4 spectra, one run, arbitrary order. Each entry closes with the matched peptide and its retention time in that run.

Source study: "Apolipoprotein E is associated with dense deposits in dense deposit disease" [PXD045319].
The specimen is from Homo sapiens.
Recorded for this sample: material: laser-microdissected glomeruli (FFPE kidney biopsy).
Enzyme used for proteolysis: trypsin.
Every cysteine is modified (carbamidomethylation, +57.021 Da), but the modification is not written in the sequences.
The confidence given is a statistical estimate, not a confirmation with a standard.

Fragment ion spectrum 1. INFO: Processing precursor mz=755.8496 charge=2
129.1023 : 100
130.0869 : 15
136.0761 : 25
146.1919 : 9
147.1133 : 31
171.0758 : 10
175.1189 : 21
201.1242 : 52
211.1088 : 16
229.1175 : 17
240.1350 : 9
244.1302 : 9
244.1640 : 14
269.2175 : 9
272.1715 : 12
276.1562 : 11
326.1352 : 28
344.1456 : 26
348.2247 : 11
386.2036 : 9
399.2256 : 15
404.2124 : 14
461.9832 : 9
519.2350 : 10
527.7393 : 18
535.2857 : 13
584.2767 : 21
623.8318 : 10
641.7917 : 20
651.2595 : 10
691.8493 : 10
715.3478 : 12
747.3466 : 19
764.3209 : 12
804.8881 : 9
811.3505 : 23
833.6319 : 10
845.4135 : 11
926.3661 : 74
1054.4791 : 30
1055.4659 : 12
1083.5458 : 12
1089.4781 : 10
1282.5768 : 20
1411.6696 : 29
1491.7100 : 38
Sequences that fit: {"EVDLKDYEDQQ(+0.98)K": "95%"}
Matched peaks: 129.1023 -> y1-H2O, 130.0869 -> y1-NH3, 136.0761 -> imm. Y, 147.1133 -> y1, 201.1242 -> a2, 211.1088 -> b2-H2O, 229.1175 -> b2, 244.1302 -> KD internal, 276.1562 -> y2, 326.1352 -> b3-H2O, 344.1456 -> b3, 386.2036 -> y3-H2O, 404.2124 -> y3, 519.2350 -> y4, 527.7393 -> y8++, 584.2767 -> y9++, 641.7917 -> y10++, 747.3466 -> precursor-NH3++, 811.3505 -> y6, 845.4135 -> b7-H2O, 926.3661 -> y7, 1054.4791 -> y8, 1089.4781 -> b9-H2O, 1282.5768 -> y10
Retention time: 23.7 min

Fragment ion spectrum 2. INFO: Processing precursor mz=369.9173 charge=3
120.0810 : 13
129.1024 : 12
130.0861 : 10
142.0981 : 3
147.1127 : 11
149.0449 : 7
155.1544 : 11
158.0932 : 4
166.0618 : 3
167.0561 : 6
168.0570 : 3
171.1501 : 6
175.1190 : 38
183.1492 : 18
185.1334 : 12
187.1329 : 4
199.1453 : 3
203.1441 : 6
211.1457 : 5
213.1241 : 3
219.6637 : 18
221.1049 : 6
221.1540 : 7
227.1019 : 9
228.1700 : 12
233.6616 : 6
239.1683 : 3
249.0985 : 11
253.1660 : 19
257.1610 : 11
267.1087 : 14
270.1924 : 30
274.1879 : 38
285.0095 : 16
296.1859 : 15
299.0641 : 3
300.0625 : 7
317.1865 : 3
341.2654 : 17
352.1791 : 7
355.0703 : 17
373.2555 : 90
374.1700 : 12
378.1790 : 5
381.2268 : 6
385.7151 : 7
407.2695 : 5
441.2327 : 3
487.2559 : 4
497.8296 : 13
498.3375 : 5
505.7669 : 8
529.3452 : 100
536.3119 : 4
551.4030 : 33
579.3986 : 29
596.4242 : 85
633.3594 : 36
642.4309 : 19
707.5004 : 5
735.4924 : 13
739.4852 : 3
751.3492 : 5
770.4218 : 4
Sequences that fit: {"IRVPLK(+27.99)VVR": "90%"}
Matched peaks: 158.0932 -> y1-NH3, 171.1501 -> VV-CO internal, 175.1190 -> y1, 183.1492 -> PL-CO internal, 185.1334 -> b3++, 187.1329 -> y3++, 199.1453 -> VV internal, 211.1457 -> PL internal, 233.6616 -> b4++, 253.1660 -> b2-NH3, 257.1610 -> y2-NH3, 270.1924 -> b2, 274.1879 -> y2, 341.2654 -> a3, 373.2555 -> y3, 497.8296 -> y8++, 529.3452 -> y4, 551.4030 -> a5, 579.3986 -> b5, 642.4309 -> y5, 735.4924 -> b6, 739.4852 -> y6
Retention time: 38.3 min

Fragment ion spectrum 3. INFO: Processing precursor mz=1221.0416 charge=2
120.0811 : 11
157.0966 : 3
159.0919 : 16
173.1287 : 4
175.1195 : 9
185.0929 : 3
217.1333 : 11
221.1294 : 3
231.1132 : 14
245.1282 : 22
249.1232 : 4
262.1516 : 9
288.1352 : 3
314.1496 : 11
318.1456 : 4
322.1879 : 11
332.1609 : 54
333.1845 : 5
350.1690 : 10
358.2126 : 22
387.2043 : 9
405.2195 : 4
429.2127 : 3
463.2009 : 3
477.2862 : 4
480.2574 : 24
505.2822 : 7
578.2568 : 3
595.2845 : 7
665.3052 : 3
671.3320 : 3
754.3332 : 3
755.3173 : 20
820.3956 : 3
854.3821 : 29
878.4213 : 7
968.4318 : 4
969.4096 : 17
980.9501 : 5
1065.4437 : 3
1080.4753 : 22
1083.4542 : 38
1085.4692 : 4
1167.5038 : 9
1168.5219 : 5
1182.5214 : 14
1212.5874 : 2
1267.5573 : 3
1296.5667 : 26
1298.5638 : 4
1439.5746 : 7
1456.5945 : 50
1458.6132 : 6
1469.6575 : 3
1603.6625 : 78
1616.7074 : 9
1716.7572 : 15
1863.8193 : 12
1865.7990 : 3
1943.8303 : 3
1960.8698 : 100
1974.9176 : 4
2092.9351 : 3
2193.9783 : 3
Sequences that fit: {"FTTMPFLFCNVNDVCN(+0.98)FASR": "99%"}
Matched peaks: 120.0811 -> imm. F, 175.1195 -> y1, 221.1294 -> a2, 231.1132 -> b2-H2O, 245.1282 -> y2-NH3, 249.1232 -> b2, 262.1516 -> y2, 332.1609 -> b3-H2O, 333.1845 -> y3, 350.1690 -> b3, 358.2126 -> PFL internal, 463.2009 -> b4-H2O, 480.2574 -> y4, 505.2822 -> PFLF internal, 595.2845 -> y5, 755.3173 -> y6, 854.3821 -> y7, 969.4096 -> y8, 1065.4437 -> y9-H2O, 1083.4542 -> y9, 1182.5214 -> y10, 1296.5667 -> y11, 1439.5746 -> y12-NH3, 1456.5945 -> y12, 1603.6625 -> y13, 1716.7572 -> y14, 1863.8193 -> y15, 1943.8303 -> b16-H2O, 1960.8698 -> y16
Retention time: 77.7 min

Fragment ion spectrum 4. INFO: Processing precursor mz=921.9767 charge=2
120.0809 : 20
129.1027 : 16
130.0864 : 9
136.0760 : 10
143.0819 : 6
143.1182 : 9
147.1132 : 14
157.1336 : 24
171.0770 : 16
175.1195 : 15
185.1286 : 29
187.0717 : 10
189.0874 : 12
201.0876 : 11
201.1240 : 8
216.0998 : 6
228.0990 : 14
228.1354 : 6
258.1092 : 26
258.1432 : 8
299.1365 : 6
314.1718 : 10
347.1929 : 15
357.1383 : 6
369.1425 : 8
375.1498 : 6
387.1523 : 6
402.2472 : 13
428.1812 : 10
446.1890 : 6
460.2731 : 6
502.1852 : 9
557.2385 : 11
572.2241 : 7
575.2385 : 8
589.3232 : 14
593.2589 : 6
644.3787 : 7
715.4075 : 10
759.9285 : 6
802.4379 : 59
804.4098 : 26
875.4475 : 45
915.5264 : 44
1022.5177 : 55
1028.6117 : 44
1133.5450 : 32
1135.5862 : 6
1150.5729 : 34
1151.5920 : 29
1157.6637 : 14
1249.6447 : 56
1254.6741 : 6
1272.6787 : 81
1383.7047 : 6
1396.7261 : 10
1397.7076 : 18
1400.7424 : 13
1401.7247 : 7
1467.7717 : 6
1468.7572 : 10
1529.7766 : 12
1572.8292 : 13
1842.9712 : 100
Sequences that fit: {"ALEEQN(+0.98)ELLSAELGGLR": "98%"}
Matched peaks: 157.1336 -> a2, 175.1195 -> y1, 185.1286 -> b2, 228.1354 -> LGG internal, 314.1718 -> b3, 369.1425 -> EEQ-H2O internal, 387.1523 -> EEQ internal, 402.2472 -> y4, 644.3787 -> y6, 715.4075 -> y7, 802.4379 -> y8, 915.5264 -> y9, 1028.6117 -> y10, 1157.6637 -> y11, 1254.6741 -> y12-H2O, 1272.6787 -> y12, 1383.7047 -> y13-NH3, 1400.7424 -> y13, 1529.7766 -> y14
Retention time: 56.8 min